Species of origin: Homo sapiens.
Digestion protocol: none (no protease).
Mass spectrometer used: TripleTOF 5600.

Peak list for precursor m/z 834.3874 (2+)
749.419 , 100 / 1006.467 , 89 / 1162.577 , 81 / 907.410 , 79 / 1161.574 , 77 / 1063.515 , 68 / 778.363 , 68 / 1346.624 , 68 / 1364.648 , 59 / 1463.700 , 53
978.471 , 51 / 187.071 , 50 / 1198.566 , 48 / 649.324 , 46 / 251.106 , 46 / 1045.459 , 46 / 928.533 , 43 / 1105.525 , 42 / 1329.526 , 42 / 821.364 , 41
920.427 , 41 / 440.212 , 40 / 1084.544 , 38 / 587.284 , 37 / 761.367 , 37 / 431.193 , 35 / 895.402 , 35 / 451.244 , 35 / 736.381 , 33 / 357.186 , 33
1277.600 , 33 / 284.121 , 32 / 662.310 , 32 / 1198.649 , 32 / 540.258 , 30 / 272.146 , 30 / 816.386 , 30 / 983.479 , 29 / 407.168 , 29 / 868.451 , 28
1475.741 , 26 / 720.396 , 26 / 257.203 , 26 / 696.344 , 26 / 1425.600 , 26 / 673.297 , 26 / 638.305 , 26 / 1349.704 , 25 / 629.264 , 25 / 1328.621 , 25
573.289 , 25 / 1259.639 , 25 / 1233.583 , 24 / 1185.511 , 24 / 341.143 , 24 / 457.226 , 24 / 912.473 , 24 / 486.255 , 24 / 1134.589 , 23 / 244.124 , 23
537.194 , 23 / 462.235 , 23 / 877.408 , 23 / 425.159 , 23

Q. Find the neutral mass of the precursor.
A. Taking the proton mass 1.00728 off the m/z and then multiplying by 2 gives 1666.760 Da.

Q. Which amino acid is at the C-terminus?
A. It is glycine (G).

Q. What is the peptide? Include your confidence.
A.
* LEKDYEEVGVDSVEG (prob. 99%)

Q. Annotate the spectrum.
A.
y7: 662.310
y8 +V: 761.367
y13: 1425.600
b4: 486.255
b5 +Y: 649.324
b6 +E: 778.363
b7 +E: 907.410
b8 +V: 1006.467
b9 +G: 1063.515
b10 +V: 1162.577
b11 +D: 1277.600
b12 +S: 1364.648
b13 +V: 1463.700
y2-H2O: 187.071
y6-H2O: 587.284
b9-H2O: 1045.459
b10-NH3²⁺: 573.289
b12-H2O: 1346.624
a8: 978.471
a10: 1134.589
int(DYEE): 537.194

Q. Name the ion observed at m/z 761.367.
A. m/z 761.367 = y8; the last 8 residues (VGVDSVEG), charge 1+.

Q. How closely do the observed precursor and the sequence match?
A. The error is +1.7 ppm, given a calculated m/z of 834.3860.

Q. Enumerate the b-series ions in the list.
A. b4, b5, b6, b7, b8, b9, b10, b11, b12 and b13.